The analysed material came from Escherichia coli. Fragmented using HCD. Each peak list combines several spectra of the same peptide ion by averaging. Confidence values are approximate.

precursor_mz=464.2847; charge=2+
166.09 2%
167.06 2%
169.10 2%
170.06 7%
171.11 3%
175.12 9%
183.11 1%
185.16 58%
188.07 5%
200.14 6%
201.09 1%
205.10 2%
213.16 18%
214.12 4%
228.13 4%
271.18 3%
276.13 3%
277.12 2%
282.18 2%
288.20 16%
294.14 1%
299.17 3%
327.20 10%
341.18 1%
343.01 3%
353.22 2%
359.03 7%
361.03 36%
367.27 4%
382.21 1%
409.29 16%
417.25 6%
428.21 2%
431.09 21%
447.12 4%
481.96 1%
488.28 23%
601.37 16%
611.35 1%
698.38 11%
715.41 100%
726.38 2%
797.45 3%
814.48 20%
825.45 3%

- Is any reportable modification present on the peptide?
  None to report.

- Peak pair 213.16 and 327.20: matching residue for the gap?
  They sit 114.04 apart, and that matches asparagine (N) (residue mass 114.04).

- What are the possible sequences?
  1. IVNLAELR	99%

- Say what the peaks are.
  175.12 [y1+] | 185.16 [a2+] | 200.14 [internal NL-CO] | 201.09 [internal AE] | 213.16 [b2+] | 214.12 [internal VN] | 228.13 [internal NL] | 271.18 [y2-NH3+] | 288.20 [y2+] | 299.17 [internal NLA] | 327.20 [b3+] | 417.25 [y3+] | 428.21 [internal NLAE] | 488.28 [y4+] | 601.37 [y5+] | 698.38 [y6-NH3+] | 715.41 [y6+] | 797.45 [y7-NH3+] | 814.48 [y7+]

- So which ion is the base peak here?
  The peak at m/z 715.41 is y6+: the last 6 residues (NLAELR), charge 1+.

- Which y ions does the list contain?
  y1, y2, y3, y4, y5, y6 and y7.

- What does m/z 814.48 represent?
  The ion at m/z 814.48 is y7+, corresponding to the last 7 residues (VNLAELR), charge 1+.